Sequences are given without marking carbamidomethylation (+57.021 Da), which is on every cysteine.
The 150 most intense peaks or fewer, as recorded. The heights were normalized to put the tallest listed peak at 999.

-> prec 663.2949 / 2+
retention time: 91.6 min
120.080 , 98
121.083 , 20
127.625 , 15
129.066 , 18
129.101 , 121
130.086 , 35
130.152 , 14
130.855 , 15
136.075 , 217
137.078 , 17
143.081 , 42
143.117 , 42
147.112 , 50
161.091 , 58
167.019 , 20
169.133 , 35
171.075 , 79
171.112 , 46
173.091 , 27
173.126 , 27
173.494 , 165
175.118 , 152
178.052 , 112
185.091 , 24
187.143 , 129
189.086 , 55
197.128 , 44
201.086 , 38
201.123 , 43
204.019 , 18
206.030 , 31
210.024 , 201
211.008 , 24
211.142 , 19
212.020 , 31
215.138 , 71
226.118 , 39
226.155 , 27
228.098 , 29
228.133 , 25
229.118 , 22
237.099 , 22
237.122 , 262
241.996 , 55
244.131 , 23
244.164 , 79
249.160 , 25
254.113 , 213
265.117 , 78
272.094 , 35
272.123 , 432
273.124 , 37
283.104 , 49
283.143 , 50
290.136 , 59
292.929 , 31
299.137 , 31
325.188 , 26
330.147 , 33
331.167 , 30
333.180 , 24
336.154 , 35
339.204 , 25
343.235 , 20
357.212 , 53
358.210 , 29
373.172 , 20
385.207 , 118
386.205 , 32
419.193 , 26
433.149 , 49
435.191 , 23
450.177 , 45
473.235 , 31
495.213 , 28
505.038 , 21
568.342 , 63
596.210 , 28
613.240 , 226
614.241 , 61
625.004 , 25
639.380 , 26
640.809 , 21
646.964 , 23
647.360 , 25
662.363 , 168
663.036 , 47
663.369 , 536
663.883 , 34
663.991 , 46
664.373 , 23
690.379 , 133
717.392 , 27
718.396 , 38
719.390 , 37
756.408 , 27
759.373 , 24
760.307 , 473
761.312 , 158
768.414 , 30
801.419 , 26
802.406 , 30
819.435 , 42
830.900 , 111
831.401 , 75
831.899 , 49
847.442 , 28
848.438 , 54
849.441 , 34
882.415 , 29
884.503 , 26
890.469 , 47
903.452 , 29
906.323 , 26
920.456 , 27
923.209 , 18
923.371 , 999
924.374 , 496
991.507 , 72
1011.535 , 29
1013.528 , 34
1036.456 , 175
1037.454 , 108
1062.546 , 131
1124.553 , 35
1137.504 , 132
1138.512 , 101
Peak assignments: 175.118 [y(1)] | 450.177 [y(3)] | 613.240 [y(4)] | 760.307 [y(5)] | 923.371 [y(6)] | 1137.504 [y(8)] | 189.086 [b(2)] | 290.136 [b(3)] | 433.149 [y(3)-17] | 596.210 [y(4)-17] | 171.075 [b(2)-18] | 272.123 [b(3)-18] | 385.207 [b(4)-18] | 161.091 [a(2)] | 187.143 [int(TI-28)] | 197.128 [int(TI-18)] | 215.138 [int(TI)] | 120.080 [Imm-F] | 136.075 [Imm-Y] | 121.083 [Imm-F M+1] | 137.078 [Imm-Y M+1] | 273.124 [b(3)-18 M+1] | 614.241 [y(4) M+1] | 761.312 [y(5) M+1] | 924.374 [y(6) M+1] | 1138.512 [y(8) M+1]
Suggested sequence: STTIYFYCDR
ID confidence: near certain, 99%
Molecular formula: C59H84N14O19S | Mass error: -0.4 ppm | Matched intensity: 45% | Neutral mass: 1324.575 Da | Order taken from the database: S1-T2, C8-D9

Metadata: Species: Mus musculus. The protease here was trypsin. Run on Orbitrap Fusion Lumos, fragmented with HCD.